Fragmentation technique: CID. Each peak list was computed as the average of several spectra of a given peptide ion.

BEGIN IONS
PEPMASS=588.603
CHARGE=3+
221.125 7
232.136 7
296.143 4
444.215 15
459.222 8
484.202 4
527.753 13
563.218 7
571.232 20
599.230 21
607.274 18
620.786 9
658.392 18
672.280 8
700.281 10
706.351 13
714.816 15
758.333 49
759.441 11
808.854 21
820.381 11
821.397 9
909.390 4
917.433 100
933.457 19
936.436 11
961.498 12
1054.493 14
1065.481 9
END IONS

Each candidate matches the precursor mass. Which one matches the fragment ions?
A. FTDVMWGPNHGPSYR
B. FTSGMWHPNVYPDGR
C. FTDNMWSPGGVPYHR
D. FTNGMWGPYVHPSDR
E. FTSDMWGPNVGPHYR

B, peptide FTSGMWHPNVYPDGR.

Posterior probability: 99%
Labelled peaks: {"y2+": 232.136, "y4+": 444.215, "y5+": 607.274, "y6+": 706.351, "y7+": 820.381, "y8+": 917.433, "y8++": 459.222, "y9+": 1054.493, "y9++": 527.753, "y10++": 620.786, "y12++": 714.816, "y13++": 758.333, "y14++": 808.854, "a2+": 221.125, "y7+ iso1": 821.397}